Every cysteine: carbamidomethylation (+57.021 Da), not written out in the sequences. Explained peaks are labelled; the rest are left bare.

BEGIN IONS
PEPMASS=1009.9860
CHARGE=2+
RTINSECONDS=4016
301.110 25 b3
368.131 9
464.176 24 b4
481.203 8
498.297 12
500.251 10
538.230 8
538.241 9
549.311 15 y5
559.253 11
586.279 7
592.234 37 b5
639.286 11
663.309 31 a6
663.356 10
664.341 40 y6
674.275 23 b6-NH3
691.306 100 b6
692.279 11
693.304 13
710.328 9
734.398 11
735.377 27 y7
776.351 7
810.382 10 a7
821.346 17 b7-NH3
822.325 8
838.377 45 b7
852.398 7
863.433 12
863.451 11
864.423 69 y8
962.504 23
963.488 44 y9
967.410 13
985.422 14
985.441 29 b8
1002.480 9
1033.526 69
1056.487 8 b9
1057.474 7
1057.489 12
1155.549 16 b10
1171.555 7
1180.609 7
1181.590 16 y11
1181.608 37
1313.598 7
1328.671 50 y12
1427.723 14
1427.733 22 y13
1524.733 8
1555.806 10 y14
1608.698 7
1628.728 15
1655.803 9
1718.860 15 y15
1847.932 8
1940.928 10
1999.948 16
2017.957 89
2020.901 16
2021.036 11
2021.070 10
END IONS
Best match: NDAYQVFFAVEAN[+0.9840]GAFVR (very high, 98%)
Modifications: deamidation on N13
Calculated monoisotopic mass: 2017.9534 Da
Matched intensity: 53%
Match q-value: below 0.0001
Order taken from the database: N1-A3, G14-R18

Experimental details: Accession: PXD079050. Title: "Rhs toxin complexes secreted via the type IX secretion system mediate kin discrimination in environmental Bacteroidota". The sample was prepared from Chryseobacterium nematophagum. Recorded for this sample: material: culture supernatant (secreted proteins); genotype: wild type; time: overnight culture; extract: TCA precipitation. Enzymatic digestion was performed using trypsin. Measured on timsTOF HT.